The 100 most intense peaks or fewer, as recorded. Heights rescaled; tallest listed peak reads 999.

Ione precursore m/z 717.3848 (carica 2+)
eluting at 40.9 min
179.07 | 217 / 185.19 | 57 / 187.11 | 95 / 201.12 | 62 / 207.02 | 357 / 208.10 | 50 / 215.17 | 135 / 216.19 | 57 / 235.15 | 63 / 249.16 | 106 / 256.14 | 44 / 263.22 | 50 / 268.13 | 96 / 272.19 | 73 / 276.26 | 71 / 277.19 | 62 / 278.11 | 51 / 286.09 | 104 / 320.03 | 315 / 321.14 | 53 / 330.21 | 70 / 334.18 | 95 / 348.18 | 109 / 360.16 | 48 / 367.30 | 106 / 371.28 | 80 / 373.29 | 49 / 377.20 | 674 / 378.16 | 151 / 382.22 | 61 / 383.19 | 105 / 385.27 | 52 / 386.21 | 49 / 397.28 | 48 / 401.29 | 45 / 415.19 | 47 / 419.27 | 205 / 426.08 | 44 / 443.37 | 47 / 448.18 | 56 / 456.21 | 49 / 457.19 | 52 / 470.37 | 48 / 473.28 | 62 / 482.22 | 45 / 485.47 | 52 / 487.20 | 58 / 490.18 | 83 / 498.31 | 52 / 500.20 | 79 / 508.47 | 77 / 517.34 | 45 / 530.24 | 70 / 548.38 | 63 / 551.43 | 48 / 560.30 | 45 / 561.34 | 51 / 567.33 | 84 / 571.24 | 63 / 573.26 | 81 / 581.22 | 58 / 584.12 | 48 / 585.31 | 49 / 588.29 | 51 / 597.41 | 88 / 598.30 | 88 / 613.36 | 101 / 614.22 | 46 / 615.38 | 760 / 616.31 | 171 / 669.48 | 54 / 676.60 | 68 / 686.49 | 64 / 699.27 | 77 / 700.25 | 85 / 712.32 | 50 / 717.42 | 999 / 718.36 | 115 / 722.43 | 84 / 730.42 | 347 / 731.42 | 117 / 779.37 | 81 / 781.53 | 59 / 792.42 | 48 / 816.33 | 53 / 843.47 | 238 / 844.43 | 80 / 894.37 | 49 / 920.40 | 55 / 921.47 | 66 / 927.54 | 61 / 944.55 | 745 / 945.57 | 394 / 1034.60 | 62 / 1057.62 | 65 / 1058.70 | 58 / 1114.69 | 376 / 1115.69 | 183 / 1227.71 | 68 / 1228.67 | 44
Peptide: [+43.0058]-YLGITIDPVANSK
ID confidence: 85%
Competing matches: nothing close
Formula: C64H104N16O21; Monoisotopic mass: 1432.7562 Da; Bonds covered: 9 of 12; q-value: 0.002; Precursor neutral mass: 1432.755 Da
Peaks accounted for: 179.07 = a1+; 207.02 = b1+; 320.03 = b2+; 330.21 = y3-H2O+; 348.18 = y3+; 377.20 = b3+; 378.16 = b3+ isotope; 401.29 = y4-H2O+; 419.27 = y4+; 490.18 = b4+; 573.26 = b5-H2O+; 615.38 = y6+; 616.31 = y6+ isotope; 686.49 = b6-H2O+; 712.32 = y7-H2O+; 730.42 = y7+; 731.42 = y7+ isotope; 843.47 = y8+; 844.43 = y8+ isotope; 927.54 = y9-NH3+; 944.55 = y9+; 945.57 = y9+ isotope; 1057.62 = y10+; 1114.69 = y11+; 1115.69 = y11+ isotope; 1227.71 = y12+; 1228.67 = y12+ isotope

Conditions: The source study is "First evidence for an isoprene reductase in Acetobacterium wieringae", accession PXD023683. Experimental condition: organism: enrichment culture (Acetobacterium wieringae and Comamonas sp.); material: cells; medium: H2/bicarbonate minimal medium; treatment: no isoprene; time: 10 days. The proteins underwent trypsin digestion. Measured on Orbitrap Fusion Lumos (HCD). Low-resolution MS/MS; allow 0.5 m/z on fragment masses.